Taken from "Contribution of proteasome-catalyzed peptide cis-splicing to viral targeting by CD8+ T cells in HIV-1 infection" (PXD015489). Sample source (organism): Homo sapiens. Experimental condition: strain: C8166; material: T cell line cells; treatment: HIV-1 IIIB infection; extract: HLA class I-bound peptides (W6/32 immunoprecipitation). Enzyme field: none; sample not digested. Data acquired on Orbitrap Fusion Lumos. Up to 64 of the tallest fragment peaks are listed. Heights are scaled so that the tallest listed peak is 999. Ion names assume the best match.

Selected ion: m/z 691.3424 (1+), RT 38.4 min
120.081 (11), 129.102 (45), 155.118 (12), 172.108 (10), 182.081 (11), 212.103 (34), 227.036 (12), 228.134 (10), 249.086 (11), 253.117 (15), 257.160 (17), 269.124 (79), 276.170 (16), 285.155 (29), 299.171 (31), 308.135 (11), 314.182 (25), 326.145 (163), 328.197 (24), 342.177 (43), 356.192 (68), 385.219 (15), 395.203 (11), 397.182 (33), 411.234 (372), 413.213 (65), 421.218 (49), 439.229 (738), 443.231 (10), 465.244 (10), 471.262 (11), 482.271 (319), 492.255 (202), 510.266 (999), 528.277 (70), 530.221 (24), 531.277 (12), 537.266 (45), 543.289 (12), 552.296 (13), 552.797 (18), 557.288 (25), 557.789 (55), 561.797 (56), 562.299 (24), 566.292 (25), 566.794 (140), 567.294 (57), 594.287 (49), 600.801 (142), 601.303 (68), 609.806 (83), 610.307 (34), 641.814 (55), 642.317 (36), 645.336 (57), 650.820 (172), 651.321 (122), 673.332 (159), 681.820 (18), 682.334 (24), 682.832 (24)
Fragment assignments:
b7	510.266
b6	439.229
a6	411.234
a7	482.271
b7-H2O	492.255
b5	326.145
precursor-H2O	673.332
b4	269.124
y7	594.287
b6-H2O	421.218
y6	537.266
b3	212.103
int GGLA	299.171
int GGGL	285.155
y2	253.117
y1	182.081
b5-H2O	308.135
int GGL	228.134
Proposed sequence: PGGGGLAY, 0.99
PTMs: none
Precursor error: +2.1 ppm
Explained intensity: 65%
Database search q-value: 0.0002
From protein: RNA-binding protein MEX3B (MEX3B, Q6ZN04)
Protein's organism: Homo sapiens
Residues whose order the peaks leave open: none